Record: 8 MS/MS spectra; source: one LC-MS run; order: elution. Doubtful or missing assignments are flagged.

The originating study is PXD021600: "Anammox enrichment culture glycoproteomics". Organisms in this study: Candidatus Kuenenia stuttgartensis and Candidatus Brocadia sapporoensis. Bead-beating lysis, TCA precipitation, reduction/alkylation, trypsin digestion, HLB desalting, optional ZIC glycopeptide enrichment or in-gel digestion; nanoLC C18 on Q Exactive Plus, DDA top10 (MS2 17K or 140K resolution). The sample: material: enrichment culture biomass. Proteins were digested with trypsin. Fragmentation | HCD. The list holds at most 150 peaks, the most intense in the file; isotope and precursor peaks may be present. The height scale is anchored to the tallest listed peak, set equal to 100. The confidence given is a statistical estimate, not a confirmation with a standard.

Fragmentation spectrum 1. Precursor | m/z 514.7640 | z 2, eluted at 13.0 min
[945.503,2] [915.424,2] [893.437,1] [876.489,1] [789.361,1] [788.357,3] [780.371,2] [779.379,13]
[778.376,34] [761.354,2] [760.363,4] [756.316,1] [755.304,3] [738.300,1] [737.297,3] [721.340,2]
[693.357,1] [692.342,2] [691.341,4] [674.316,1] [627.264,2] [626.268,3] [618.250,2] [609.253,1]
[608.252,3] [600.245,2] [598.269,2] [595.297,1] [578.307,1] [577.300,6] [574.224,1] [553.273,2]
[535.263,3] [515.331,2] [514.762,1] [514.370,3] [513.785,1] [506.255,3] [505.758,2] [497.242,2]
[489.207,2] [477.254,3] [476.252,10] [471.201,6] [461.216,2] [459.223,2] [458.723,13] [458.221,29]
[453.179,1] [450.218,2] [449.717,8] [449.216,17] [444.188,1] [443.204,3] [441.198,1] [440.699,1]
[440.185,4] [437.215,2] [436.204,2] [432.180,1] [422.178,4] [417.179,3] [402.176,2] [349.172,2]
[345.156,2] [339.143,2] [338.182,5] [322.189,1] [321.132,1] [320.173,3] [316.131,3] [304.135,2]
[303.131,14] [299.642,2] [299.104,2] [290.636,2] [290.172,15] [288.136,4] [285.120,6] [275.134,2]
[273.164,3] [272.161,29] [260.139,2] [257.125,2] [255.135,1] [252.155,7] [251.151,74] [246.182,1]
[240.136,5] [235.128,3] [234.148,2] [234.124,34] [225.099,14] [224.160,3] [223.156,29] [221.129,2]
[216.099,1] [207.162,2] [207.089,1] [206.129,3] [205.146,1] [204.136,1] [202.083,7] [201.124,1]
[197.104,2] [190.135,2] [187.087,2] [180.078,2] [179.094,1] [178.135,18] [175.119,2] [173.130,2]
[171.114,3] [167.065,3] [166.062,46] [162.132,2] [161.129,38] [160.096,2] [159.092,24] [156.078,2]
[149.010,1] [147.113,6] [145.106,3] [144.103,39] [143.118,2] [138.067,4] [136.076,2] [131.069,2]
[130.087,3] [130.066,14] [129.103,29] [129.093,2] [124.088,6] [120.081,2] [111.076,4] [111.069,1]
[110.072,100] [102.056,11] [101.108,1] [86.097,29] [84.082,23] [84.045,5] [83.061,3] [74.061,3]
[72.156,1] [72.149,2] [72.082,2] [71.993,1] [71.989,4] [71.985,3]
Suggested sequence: LHSNTWE[Methyl]K
Confidence: strong
Other candidates: LHSNTWEK[Methyl] - very weak
Mods: methylation on E7
Calculated monoisotopic mass: 1027.5087 Da
Cleavages seen: 7 of 7
Explained peaks (first sequence):
imm. T 74.061
imm. K-NH3 84.082
imm. L/I 86.097
imm. K 101.108
imm. H 110.072
imm. H isotope 111.076
y1-H2O 129.103
y1-NH3 130.087
y1 147.113
imm. W 159.092
imm. W isotope 160.096
internal HS-CO 197.104
internal SN 202.083
internal HS-H2O 207.089
internal NT 216.099
a2 223.156
a2 isotope 224.160
internal HS 225.099
b2 251.151
b2 isotope 252.155
internal TW-CO 260.139
y2-H2O 272.161
y2-H2O isotope 273.164
internal SNT-H2O 285.120
internal TW 288.136
y2 290.172
internal SNT 303.131
internal SNT isotope 304.135
b3-H2O 320.173
internal HSN-H2O 321.132
b3 338.182
internal HSN 339.143
internal NTW 402.176
y7-H2O++ 449.216
y7-H2O++ isotope 449.717
y7-H2O++ 2nd isotope 450.218
y7++ 458.221
y7++ isotope 458.723
y7++ 2nd isotope 459.223
y3 476.252
y3 isotope 477.254
p-H2O++ 505.758
p-NH3++ 506.255
p++ 514.762
b5-H2O 535.263
b5 553.273
y4 577.300
y4 isotope 578.307
y5-NH3 674.316
y5 691.341
y5 isotope 692.342
b6-H2O 721.340
y6-H2O 760.363
y6-NH3 761.354
y6 778.376
y6 isotope 779.379

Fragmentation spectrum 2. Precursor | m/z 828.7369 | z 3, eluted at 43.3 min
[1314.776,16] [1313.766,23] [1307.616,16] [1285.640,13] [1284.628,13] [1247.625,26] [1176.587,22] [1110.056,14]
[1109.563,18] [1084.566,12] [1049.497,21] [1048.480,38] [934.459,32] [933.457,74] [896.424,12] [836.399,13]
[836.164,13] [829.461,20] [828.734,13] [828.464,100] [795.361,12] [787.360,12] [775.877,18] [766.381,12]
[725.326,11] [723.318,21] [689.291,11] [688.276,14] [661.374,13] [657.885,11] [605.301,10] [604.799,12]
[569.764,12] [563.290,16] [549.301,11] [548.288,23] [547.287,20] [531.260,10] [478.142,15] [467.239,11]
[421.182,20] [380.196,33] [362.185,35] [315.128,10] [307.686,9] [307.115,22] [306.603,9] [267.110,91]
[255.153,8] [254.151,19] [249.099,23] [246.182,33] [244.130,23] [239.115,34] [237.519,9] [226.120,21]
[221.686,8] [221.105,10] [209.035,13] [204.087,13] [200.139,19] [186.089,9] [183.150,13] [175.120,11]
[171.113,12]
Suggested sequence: HEIKEEGQEGVAKDPIC[Carbamidomethyl]GMEVK picked at isotope +1
Confidence: very strong
Other candidates: nothing close
Mods: carbamidomethylation on C17
Calculated monoisotopic mass: 2482.1832 Da
Cleavages seen: 11 of 21
From protein: Copper-transporting P-type ATPase (actP, Q1Q2X0)
Explained peaks:
internal VA 171.113
internal GQ 186.089
internal AK 200.139
a2 239.115
internal KD 244.130
y2 246.182
b2-H2O 249.099
b2 267.110
b3-H2O 362.185
b3 380.196
y8++ 467.239
internal C[Carbamidomethyl]GME 478.142
y5 563.290
y6 723.318
b6 766.381
b14++ 775.877
y7 836.399
y8 933.457
y8 isotope 934.459
y9 1048.480
y10 1176.587
y11 1247.625
b12 1307.616

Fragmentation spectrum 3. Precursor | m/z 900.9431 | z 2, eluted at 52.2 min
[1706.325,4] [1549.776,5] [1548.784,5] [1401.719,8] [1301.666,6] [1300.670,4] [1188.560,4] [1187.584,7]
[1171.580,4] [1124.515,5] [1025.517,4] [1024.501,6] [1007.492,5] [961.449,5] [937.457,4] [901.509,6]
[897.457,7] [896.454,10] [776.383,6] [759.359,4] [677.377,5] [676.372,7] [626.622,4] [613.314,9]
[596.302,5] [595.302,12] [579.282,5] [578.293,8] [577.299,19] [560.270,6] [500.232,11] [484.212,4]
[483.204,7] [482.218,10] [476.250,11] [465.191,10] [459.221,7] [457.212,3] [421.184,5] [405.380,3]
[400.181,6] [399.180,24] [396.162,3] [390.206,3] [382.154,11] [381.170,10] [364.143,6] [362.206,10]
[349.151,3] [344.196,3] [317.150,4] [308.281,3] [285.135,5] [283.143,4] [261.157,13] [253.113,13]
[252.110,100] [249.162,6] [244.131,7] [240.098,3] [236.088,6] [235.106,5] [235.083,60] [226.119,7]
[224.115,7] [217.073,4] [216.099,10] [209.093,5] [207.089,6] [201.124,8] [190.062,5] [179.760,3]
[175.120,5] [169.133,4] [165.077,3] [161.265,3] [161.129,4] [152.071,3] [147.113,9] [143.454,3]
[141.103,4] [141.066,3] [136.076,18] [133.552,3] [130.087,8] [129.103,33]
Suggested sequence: NHFTLYQGYVTNTNK picked at isotope +1
Confidence: very strong
Other candidates: nothing close
Mods: none
Calculated monoisotopic mass: 1798.8638 Da
Cleavages seen: 13 of 14
Explained peaks:
y1-H2O 129.103
y1-NH3 130.087
imm. Y 136.076
y1 147.113
internal VT 201.124
internal TN 216.099
a2 224.115
b2-NH3 235.083
b2-NH3 isotope 236.088
y2-NH3 244.131
b2 252.110
b2 isotope 253.113
y2 261.157
internal HF 285.135
internal TNT 317.150
y3-H2O 344.196
internal YQG 349.151
y3 362.206
b3-H2O 381.170
b3-NH3 382.154
b3 399.180
b3 isotope 400.181
y4-NH3 459.221
y4 476.250
b4-H2O 482.218
b4-NH3 483.204
b4-NH3 isotope 484.212
b4 500.232
y5-NH3 560.270
y5 577.299
b5-H2O 595.302
b5-H2O isotope 596.302
b5 613.314
y6 676.372
y6 isotope 677.377
b6-NH3 759.359
b6 776.383
y8 896.454
y8 isotope 897.457
b8 961.449
y9-NH3 1007.492
y9 1024.501
b9 1124.515
y10 1187.584
y11 1300.670
y11 isotope 1301.666
y12 1401.719
y13 1548.784
y13 isotope 1549.776

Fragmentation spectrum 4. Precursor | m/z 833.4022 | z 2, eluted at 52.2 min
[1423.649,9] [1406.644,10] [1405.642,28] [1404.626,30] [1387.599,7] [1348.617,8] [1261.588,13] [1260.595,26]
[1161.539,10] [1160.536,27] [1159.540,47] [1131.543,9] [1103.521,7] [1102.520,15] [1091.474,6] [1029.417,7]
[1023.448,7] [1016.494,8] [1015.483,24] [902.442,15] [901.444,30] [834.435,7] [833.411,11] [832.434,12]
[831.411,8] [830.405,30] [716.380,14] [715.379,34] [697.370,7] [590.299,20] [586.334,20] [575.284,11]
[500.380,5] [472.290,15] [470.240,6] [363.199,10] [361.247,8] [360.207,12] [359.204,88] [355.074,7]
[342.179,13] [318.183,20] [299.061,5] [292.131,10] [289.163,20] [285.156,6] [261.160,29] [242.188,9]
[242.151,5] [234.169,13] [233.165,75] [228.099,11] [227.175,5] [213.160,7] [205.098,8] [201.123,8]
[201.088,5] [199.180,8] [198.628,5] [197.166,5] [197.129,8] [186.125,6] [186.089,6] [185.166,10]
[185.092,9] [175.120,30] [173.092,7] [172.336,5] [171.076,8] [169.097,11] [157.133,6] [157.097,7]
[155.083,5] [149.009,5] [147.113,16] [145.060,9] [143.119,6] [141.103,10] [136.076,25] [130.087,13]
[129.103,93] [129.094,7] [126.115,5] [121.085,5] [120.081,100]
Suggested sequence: LFGSTGSNADENLPSR picked at isotope +1
Confidence: very strong
Other candidates: nothing close
Mods: none
Calculated monoisotopic mass: 1663.7802 Da
Cleavages seen: 13 of 15
Explained peaks:
imm. F 120.081
imm. F isotope 121.085
internal GS 145.060
internal PS-CO 157.097
y1 175.120
internal PS 185.092
internal NA 186.089
internal FG 205.098
a2 233.165
a2 isotope 234.169
b2 261.160
internal FGS 292.131
b3 318.183
y3-NH3 342.179
y3 359.204
y3 isotope 360.207
y4 472.290
y5 586.334
y6-H2O 697.370
y6 715.379
y6 isotope 716.380
y7 830.405
y7 isotope 831.411
y8 901.444
y8 isotope 902.442
y9 1015.483
y9 isotope 1016.494
y10 1102.520
y10 isotope 1103.521
y11 1159.540
y11 isotope 1160.536
y11 2nd isotope 1161.539
y12 1260.595
y12 isotope 1261.588

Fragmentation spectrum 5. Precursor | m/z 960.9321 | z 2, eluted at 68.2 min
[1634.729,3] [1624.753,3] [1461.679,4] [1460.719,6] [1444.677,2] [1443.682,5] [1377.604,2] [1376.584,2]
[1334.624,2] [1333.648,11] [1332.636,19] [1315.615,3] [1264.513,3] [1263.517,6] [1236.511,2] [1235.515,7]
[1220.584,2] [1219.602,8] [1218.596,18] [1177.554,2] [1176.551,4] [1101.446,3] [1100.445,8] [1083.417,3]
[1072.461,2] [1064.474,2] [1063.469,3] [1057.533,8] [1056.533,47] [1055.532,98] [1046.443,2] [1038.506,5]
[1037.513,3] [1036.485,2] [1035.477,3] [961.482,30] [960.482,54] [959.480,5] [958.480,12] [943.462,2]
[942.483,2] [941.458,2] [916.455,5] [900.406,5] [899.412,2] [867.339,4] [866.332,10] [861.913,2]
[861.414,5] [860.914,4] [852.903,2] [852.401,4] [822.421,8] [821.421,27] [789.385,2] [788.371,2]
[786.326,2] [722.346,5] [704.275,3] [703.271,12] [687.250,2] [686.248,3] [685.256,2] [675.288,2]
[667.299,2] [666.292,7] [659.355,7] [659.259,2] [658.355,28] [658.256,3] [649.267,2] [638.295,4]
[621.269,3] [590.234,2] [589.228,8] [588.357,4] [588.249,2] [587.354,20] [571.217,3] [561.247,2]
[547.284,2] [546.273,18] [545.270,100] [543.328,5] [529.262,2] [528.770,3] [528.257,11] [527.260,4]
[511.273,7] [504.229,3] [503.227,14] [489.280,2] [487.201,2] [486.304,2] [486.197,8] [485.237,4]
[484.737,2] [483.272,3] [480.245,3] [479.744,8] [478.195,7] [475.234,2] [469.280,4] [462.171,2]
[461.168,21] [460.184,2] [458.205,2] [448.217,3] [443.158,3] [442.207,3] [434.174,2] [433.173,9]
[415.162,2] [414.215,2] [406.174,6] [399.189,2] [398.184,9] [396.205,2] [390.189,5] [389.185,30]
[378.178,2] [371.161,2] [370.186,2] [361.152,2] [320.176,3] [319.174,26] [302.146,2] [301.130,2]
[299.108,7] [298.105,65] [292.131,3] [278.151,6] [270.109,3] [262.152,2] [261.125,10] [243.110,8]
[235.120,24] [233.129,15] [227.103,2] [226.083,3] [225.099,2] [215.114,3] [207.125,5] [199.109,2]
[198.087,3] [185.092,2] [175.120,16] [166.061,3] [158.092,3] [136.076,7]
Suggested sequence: [Formyl]-GDPYQNYPHYIPEGSR
Confidence: strong
Other candidates: nothing close
Mods: formylation on the N-terminus
Calculated monoisotopic mass: 1919.8438 Da
Cleavages seen: 14 of 15
From protein: Hydrazine synthase subunit alpha (kuste2861, Q1Q0T2)
Explained peaks:
imm. Y 136.076
y1-NH3 158.092
y1 175.120
internal PE-CO 199.109
internal PH-CO 207.125
internal QN-CO 215.114
internal PE 227.103
internal PY-CO 233.129
internal PH 235.120
internal QN 243.110
internal PY 261.125
y2 262.152
a3 270.109
internal YQ 292.131
b3 298.105
b3 isotope 299.108
internal HY 301.130
y3-NH3 302.146
y3 319.174
y3 isotope 320.176
internal PEGS 371.161
internal PYQ 389.185
internal PYQ isotope 390.189
internal YPH 398.184
internal YPH isotope 399.189
internal YQN 406.174
internal HYI 414.215
a4 433.173
a4 isotope 434.174
b4-H2O 443.158
y4 448.217
b4 461.168
b4 isotope 462.171
y8++ 479.744
y8++ isotope 480.245
internal PYQN 503.227
internal PYQN isotope 504.229
y5-H2O 527.260
y5 545.270
y5 isotope 546.273
internal YPHY 561.247
b5-H2O 571.217
b5 589.228
b5 isotope 590.234
y6 658.355
y6 isotope 659.355
internal PYQNY 666.292
internal PYQNY isotope 667.299
b6-H2O 685.256
b6-NH3 686.248
b6-NH3 isotope 687.250
b6 703.271
b6 isotope 704.275
y12-NH3++ 722.346
y7 821.421
y7 isotope 822.421
y14-NH3++ 852.401
y14-NH3++ isotope 852.903
y14++ 860.914
y14++ isotope 861.414
y14++ 2nd isotope 861.913
b7 866.332
b7 isotope 867.339
y8-NH3 941.458
y8 958.480
y8 isotope 959.480
y9-H2O 1037.513
y9-NH3 1038.506
y9 1055.532
y9 isotope 1056.533
y9 2nd isotope 1057.533
b9-NH3 1083.417
b9 1100.445
b9 isotope 1101.446
y10 1218.596
y10 isotope 1219.602
a10 1235.515
a10 isotope 1236.511
b10 1263.517
b10 isotope 1264.513
y11-NH3 1315.615
y11 1332.636
y11 isotope 1333.648
b11 1376.584
y12-NH3 1443.682
y12-NH3 isotope 1444.677

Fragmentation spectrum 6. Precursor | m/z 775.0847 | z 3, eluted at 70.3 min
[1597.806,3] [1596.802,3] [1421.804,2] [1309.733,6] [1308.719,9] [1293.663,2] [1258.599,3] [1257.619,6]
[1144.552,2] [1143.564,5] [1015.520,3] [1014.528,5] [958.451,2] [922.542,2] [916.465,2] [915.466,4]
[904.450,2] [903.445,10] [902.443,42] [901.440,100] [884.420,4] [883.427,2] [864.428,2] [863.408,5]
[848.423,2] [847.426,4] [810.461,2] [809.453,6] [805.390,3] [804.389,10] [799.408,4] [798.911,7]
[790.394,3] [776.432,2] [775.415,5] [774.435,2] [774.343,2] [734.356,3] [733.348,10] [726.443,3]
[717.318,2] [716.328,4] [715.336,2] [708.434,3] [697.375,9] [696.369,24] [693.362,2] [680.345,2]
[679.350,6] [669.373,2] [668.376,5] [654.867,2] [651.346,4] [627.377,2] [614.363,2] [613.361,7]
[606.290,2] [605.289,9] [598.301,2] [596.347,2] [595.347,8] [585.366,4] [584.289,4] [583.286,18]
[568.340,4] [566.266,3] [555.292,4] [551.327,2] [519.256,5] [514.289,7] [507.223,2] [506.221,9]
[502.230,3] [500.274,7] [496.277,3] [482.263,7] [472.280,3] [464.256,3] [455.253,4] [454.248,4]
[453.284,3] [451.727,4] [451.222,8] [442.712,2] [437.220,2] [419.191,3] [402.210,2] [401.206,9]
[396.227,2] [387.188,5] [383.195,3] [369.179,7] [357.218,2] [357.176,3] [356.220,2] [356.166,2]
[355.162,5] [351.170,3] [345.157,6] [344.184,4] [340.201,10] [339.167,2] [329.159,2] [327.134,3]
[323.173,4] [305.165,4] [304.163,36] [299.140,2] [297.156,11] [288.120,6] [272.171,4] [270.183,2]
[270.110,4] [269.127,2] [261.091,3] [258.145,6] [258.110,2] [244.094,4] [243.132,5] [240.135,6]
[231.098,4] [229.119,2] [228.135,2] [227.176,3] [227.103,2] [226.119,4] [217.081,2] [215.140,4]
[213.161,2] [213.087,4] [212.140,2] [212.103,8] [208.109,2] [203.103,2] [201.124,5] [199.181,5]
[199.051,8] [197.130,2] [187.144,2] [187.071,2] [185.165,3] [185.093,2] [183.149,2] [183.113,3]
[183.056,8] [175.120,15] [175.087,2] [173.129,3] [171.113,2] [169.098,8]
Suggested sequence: VGTELIIPNKNEIPAQVSDER picked at isotope +1
Confidence: very strong
Other candidates: nothing close
Mods: none
Calculated monoisotopic mass: 2321.2227 Da
Cleavages seen: 17 of 20
From protein: LysM domain/BON superfamily protein (KsCSTR_05360, Q1Q042)
Explained peaks:
internal PA 169.098
y1 175.120
internal LI-CO 199.181
internal TE-CO 203.103
internal PN 212.103
internal TE-H2O 213.087
internal EL-CO 215.140
internal LI 227.176
internal QV 228.135
internal TE 231.098
b3-H2O 240.135
internal EL 243.132
internal NE 244.094
b3 258.145
internal GTE-H2O 270.110
internal GTE 288.120
internal PAQ 297.156
y2 304.163
y2 isotope 305.165
internal NEI-H2O 339.167
internal PNK 340.201
internal TEL 344.184
internal ELI 356.220
internal NEI 357.176
b4-H2O 369.179
b4 387.188
internal PAQV 396.227
internal GTEL 401.206
internal GTEL isotope 402.210
y3 419.191
y8-NH3++ 442.712
y8++ 451.222
y8++ isotope 451.727
internal IPNK 453.284
a5 472.280
b5-H2O 482.263
b5 500.274
y4 506.221
y4 isotope 507.223
internal PNKNE 583.286
internal PNKNE isotope 584.289
a6 585.366
b6-H2O 595.347
b6-H2O isotope 596.347
y5 605.289
y5 isotope 606.290
b6 613.361
b6 isotope 614.363
b12++ 654.867
y12++ 693.362
internal PNKNEI 696.369
internal PNKNEI isotope 697.375
b7-H2O 708.434
y6-H2O 715.336
y6-NH3 716.328
b7 726.443
y6 733.348
y6 isotope 734.356
y14-NH3++ 790.394
y14++ 798.911
y14++ isotope 799.408
y7 804.389
y7 isotope 805.390
y8-H2O 883.427
y8-NH3 884.420
y8 901.440
y8 isotope 902.443
y8 2nd isotope 903.445
y8 3rd isotope 904.450
y9 1014.528
y10 1143.564
y11 1257.619
b12 1308.719
b12 isotope 1309.733
b13 1421.804
y14 1596.802
y14 isotope 1597.806

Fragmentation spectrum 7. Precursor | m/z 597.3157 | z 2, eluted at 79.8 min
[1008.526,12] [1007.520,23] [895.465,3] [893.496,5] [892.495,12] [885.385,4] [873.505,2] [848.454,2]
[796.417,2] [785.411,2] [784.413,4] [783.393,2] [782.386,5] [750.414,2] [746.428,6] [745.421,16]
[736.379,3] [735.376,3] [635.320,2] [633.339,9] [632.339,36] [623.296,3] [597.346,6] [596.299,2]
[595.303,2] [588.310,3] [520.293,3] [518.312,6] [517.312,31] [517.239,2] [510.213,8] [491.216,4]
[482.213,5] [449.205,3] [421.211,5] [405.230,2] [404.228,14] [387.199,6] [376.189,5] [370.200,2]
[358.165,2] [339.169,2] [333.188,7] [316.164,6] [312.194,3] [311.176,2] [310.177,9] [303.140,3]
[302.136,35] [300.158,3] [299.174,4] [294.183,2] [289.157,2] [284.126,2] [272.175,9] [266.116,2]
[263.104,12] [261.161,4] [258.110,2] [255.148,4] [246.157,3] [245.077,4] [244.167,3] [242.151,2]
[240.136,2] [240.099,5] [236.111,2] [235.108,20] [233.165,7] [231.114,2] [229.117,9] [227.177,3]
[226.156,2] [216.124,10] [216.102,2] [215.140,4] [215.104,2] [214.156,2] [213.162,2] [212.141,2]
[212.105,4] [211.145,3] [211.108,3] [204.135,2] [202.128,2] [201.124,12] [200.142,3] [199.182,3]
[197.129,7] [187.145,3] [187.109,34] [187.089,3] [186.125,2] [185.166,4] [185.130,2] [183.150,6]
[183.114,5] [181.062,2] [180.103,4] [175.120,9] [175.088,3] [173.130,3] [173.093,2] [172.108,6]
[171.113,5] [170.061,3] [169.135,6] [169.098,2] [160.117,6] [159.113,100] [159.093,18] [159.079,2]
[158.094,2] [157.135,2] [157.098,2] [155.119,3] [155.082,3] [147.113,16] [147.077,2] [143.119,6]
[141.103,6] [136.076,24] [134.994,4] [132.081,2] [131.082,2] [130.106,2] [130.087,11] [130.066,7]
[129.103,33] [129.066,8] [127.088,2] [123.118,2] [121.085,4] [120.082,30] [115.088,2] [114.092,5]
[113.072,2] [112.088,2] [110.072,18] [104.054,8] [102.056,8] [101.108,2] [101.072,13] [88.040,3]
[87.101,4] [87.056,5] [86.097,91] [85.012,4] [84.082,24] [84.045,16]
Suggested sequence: SVDFIDIASGR[Methyl]
Confidence: weak
Other candidates: nothing close
Explained peaks:
imm. L/I 86.097
imm. L/I isotope 87.101
imm. D 88.040
imm. F 120.082
imm. F isotope 121.085
internal AS-CO 131.082
internal IA-CO 157.135
internal AS 159.079
a2 159.113
a2 isotope 160.117
b2-H2O 169.098
y1-NH3 172.108
internal IA 185.130
b2 187.109
internal VD 215.104
internal FI-CO 233.165
internal DF-CO 235.108
internal DF-CO isotope 236.111
y2 246.157
internal FI 261.161
internal DF 263.104
b3-H2O 284.126
internal DIA 300.158
b3 302.136
b3 isotope 303.140
y3-NH3 316.164
y3 333.188
internal DFI 376.189
y4-NH3 387.199
y4 404.228
y4 isotope 405.230
a4 421.211
b4 449.205
internal DFID 491.216
y5 517.312
y5 isotope 518.312
p-H2O++ 588.310
y6 632.339
y6 isotope 633.339
y7 745.421
y7 isotope 746.428
y8 892.495
y8 isotope 893.496
y9 1007.520
y9 isotope 1008.526

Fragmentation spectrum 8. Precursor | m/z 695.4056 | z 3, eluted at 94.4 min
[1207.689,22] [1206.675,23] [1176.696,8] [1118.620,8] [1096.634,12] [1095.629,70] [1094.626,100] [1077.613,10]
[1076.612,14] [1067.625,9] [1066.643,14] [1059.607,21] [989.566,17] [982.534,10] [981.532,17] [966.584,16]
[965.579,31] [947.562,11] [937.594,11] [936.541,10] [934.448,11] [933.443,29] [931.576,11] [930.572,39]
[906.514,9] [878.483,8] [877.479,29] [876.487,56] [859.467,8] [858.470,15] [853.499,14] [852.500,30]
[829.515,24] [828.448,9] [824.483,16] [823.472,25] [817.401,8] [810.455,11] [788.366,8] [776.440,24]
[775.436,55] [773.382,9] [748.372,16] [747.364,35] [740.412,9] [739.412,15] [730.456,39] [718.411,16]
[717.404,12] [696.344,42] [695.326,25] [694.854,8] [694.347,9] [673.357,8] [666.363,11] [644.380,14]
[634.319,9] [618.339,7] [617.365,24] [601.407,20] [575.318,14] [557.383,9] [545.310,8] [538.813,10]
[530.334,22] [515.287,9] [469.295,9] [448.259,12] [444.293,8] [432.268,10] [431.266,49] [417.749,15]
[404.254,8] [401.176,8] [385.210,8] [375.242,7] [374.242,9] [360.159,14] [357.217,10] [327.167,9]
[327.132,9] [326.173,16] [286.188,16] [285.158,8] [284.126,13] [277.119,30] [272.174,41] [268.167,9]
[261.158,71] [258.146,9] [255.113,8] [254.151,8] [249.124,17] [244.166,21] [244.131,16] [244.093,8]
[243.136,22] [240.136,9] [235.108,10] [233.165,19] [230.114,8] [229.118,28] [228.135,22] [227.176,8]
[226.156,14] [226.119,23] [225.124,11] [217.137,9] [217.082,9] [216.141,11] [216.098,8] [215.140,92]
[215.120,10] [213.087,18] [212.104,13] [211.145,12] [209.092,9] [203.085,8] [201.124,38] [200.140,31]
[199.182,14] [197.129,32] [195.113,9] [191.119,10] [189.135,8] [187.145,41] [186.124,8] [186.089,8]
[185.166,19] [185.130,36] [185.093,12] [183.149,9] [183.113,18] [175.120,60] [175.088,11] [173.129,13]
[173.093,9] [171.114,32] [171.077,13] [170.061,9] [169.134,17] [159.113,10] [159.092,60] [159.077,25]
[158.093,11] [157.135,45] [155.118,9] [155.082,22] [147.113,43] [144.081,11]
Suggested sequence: IGTPVRDLLEITGTSVGLNK picked at isotope +1
Confidence: very strong
Other candidates: nothing close
Mods: none
Calculated monoisotopic mass: 2082.1685 Da
Cleavages seen: 15 of 19
From protein: Ion-translocating oxidoreductase complex subunit C (rnfC, Q1Q5X5)
Explained peaks:
y1 147.113
b2 171.114
y2-NH3 244.131
a3 244.166
b3-H2O 254.151
y2 261.158
internal GLN 285.158
y3-NH3 357.217
y3 374.242
b8-H2O++ 417.749
y4 431.266
y4 isotope 432.268
y5 530.334
b10-H2O++ 538.813
y6 617.365
y7 718.411
b7 739.412
b7 isotope 740.412
y8 775.436
y8 isotope 776.440
b8 852.500
b8 isotope 853.499
y9-H2O 858.470
y9-H2O isotope 859.467
y9 876.487
y17++ 906.514
a9 937.594
b9-H2O 947.562
b9 965.579
b9 isotope 966.584
y10 989.566
b10-H2O 1076.612
b10-H2O isotope 1077.613
b10 1094.626
b10 isotope 1095.629
b10 2nd isotope 1096.634
y11 1118.620